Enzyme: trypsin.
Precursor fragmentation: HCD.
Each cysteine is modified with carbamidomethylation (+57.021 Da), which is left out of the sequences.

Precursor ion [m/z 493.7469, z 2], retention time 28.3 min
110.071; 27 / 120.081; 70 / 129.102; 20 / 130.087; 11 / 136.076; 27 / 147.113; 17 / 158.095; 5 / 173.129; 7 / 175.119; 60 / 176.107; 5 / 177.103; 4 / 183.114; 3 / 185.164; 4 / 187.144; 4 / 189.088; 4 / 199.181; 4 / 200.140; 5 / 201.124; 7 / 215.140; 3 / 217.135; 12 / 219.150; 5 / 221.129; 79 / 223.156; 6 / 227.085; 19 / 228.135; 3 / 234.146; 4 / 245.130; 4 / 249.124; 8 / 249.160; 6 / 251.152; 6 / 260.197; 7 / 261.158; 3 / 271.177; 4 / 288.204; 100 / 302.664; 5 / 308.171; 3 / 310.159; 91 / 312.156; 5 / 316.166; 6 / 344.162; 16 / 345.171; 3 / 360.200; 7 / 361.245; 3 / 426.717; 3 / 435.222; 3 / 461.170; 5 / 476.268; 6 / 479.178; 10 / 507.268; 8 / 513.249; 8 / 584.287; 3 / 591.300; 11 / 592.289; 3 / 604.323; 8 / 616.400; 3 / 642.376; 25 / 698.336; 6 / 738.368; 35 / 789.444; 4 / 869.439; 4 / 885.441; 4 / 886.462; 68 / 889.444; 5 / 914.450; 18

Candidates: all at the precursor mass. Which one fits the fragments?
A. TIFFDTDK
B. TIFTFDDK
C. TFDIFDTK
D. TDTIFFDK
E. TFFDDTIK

Select E (TFFDDTIK). How many b and y ions does each candidate match? 3 for A, 3 for B, 4 for C, 2 for D and 8 for E.

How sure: firm, 99%
Peaks accounted for: 147.113 -> y1, 260.197 -> y2, 361.245 -> y3, 476.268 -> y4, 591.300 -> y5, 738.368 -> y6, 885.441 -> y7, 249.124 -> b2, 129.102 -> y1-H2O, 130.087 -> y1-NH3, 221.129 -> a2, 479.178 -> int. FDDT, 120.081 -> F immonium